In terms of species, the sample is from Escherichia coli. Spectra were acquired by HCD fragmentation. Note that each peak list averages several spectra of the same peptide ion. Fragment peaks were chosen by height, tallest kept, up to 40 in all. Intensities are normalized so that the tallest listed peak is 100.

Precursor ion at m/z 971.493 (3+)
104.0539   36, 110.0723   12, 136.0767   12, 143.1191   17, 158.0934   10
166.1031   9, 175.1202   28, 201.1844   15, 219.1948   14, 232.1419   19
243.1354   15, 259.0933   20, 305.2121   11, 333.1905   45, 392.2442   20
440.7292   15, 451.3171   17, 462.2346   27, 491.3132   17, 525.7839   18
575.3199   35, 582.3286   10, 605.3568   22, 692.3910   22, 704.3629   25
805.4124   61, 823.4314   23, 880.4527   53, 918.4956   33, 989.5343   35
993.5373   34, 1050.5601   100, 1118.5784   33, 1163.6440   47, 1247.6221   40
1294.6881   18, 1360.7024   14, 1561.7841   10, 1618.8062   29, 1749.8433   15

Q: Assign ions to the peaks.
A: 175.1202 = y_1, 232.1419 = y_2, 333.1905 = y_3, 462.2346 = y_4, 575.3199 = y_5, 704.3629 = y_6, 805.4124 = y_7, 918.4956 = y_8, 989.5343 = y_9, 1118.5784 = y_10, 1247.6221 = y_11, 1360.7024 = y_12, 1561.7841 = y_15, 1618.8062 = y_16, 1749.8433 = y_17, 392.2442 = b_1, 491.3132 = b_2, 605.3568 = b_3, 692.3910 = b_4, 823.4314 = b_5, 880.4527 = b_6, 993.5373 = b_7, 1050.5601 = b_8, 1163.6440 = b_9, 1294.6881 = b_10, 158.0934 = y_1-NH3, 243.1354 = internal LE, 259.0933 = internal EE, 104.0539 = Imm-M, 305.2121 = intact tag

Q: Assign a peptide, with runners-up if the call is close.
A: (+304.21)-SVNSMGLGIMGGGSLEEALTELETGR
Reliability: 99%
Other possibilities: -

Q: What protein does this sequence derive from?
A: NADH-quinone oxidoreductase subunit G (nuoG, P33602), residues 535 to 560.

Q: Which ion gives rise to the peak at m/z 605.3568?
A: m/z 605.3568 is due to b_3, that is, the first 3 residues (SVN), charge 1+.

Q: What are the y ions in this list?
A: y1, y2, y3, y4, y5, y6, y7, y8, y9, y10, y11, y12, y15, y16 and y17.

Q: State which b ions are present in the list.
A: b1, b2, b3, b4, b5, b6, b7, b8, b9 and b10.